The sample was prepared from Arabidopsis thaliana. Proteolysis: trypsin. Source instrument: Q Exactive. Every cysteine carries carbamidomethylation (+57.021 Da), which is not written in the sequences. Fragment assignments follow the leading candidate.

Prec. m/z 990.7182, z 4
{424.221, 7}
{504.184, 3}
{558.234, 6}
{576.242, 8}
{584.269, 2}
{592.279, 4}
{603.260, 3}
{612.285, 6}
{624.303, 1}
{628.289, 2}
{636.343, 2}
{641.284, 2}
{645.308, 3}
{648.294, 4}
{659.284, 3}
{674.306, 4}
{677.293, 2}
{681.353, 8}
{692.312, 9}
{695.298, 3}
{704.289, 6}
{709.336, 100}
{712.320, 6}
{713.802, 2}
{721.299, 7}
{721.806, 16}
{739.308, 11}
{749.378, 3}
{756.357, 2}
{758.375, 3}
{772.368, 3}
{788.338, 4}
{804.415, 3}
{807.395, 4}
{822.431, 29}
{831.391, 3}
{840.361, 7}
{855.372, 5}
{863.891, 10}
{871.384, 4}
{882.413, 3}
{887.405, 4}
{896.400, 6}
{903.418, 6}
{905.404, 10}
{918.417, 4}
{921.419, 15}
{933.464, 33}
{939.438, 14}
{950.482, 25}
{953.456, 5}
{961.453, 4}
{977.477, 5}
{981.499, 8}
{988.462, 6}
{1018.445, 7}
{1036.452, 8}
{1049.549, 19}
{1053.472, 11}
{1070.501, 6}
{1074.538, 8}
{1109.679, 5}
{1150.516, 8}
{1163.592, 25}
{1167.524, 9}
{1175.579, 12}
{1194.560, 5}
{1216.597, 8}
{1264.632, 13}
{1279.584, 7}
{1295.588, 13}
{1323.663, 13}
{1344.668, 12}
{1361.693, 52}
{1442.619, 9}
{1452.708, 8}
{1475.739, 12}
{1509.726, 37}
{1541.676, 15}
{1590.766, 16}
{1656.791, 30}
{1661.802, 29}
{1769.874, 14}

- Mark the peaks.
  - 424.221: y3 +YNK
- 612.285: y5 +GM
- 709.336: y6 +P
- 822.431: y7 +L
- 950.482: y8 +Q
- 1049.549: y9 +V
- 1163.592: y10 +N
- 1264.632: y11 +T
- 1361.693: y12 +P
- 681.353: y12^2
- 1475.739: y13 +N
- 1590.766: y14 +D
- 1661.802: y15 +A
- 831.391: y15^2
- 576.242: b6
- 739.308: b7 +Y
- 840.361: b8 +T
- 939.438: b9 +V
- 1053.472: b10 +N
- 1167.524: b11 +N
- 1295.588: b12 +Q
- 1442.619: b13 +M(+15.99)
- 1541.676: b14 +V
- 692.312: y6-NH3
- 933.464: y8-NH3
- 624.303: y11-NH3^2
- 1344.668: y12-NH3
- 558.234: b6-H2O
- 721.299: b7-H2O
- 921.419: b9-H2O
- 1036.452: b10-NH3

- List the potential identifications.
  MGGTTQYTVNNQM(+15.99)VNATLMNIADNPTNVQLPGMYNK (95%)

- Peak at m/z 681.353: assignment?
  The peak at m/z 681.353 is y12^2: the last 12 residues (PTNVQLPGMYNK), charge 2+.